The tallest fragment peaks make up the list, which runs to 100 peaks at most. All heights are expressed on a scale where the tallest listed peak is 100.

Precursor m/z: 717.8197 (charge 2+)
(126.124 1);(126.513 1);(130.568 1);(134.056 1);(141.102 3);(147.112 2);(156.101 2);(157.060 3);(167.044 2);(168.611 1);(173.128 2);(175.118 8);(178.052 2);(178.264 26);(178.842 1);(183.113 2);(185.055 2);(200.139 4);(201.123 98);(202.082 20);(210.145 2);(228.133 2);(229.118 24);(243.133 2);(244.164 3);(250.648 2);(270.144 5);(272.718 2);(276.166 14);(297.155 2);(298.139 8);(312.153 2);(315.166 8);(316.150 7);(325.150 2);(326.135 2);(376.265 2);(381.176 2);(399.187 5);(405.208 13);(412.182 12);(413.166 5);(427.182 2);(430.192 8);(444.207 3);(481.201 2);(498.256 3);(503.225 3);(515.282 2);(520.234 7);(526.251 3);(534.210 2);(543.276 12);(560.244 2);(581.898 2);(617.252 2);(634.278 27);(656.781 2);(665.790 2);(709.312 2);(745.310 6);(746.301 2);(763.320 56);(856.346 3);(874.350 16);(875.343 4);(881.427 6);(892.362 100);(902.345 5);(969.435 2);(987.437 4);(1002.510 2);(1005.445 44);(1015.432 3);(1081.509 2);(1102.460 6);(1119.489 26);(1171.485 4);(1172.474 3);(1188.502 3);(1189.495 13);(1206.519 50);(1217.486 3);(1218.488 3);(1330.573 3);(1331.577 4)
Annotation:
ion	m/z
y1	175.118
y2	276.166
y3	405.208
y4	520.234
y5	634.278
y6	763.320
y7	892.362
y8	1005.445
y8++	503.225
y9	1119.489
y9++	560.244
y10	1206.519
b2	229.118
b3	316.150
b4	430.192
b5	543.276
y5-NH3	617.252
y6-H2O	745.310
y6-NH3	746.301
y7-H2O	874.350
y7-NH3	875.343
y8-H2O	987.437
y9-NH3	1102.460
y10-H2O	1188.502
y10-NH3	1189.495
b3-H2O	298.139
b4-H2O	412.182
b4-NH3	413.166
b5-NH3	526.251
a2	201.123
a5	515.282
precursor-NH3++	709.312
int. NL-CO	200.139
int. SN	202.082
int. NL	228.133
int. LE	243.133
int. ISN-H2O	297.155
int. ISN	315.166
int. SNLE	444.207
Proposed sequence: DISNLEENDETR
Certainty: 99%
Mass error: -1.5 ppm; Explained intensity: 82%; Protein: Transporter (SLC6A17, A0A096N2L2); Residues: 663-674; Precursor neutral mass: 1433.625 Da; Residues whose order the peaks leave open: D1-I2

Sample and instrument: Enzyme: trypsin. Acquired on Orbitrap Fusion Lumos with HCD.